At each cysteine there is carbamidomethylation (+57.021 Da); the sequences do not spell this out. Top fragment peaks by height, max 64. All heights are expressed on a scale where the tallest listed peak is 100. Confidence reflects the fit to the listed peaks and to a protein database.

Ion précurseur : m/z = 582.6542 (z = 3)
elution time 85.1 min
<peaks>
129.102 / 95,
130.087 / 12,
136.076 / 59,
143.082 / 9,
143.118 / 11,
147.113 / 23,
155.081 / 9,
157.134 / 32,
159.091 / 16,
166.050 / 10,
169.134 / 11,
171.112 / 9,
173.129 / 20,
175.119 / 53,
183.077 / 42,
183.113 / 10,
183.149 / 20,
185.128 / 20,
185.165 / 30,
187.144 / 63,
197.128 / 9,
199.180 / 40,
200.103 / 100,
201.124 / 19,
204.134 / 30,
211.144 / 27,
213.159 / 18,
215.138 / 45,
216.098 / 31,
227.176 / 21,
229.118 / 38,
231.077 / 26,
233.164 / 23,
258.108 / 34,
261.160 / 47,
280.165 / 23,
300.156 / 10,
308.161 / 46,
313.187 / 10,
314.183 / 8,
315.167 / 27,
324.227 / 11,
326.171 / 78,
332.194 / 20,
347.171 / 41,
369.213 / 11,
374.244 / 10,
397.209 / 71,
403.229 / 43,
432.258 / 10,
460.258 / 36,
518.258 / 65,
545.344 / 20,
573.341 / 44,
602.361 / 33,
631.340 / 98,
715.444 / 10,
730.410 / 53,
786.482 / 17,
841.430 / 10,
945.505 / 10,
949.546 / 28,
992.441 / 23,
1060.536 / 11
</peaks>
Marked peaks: b2+ = 200.103, y6+ = 631.340, y1-H2O+ = 129.102, y5+ = 518.258, y7+ = 730.410, b5+ = 573.341, y4+ = 403.229, b2-NH3+ = 183.077, b3+ = 347.171, b4+ = 460.258, y2+ = 204.134, y3-NH3+ = 315.167, y1+ = 147.113, y3+ = 332.194, a5+ = 545.344, y1-NH3+ = 130.087, y10+ = 1060.536, y9+ = 945.505, internal LDA = 300.156, a4+ = 432.258, internal FLL = 374.244, y8-NH3+ = 841.430, y3-H2O+ = 314.183
ID: AQFLLIDSQVLDAQGK [99%]
Modifications: none
Chemical formula: C78H128N20O25
Calculated mass: 1744.9359 Da
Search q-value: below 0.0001
Species: Myxococcus xanthus
Residues whose order the peaks leave open: A1-Q2, S8-Q9

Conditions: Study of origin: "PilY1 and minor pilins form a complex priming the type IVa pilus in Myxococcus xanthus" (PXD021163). The sample analysed here came from Myxococcus xanthus DK 1622. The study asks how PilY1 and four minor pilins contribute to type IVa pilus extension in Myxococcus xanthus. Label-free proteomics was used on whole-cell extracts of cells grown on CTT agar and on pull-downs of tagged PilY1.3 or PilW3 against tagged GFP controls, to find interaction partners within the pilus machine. The peptides result from digestion with trypsin. The spectra were recorded on Q Exactive.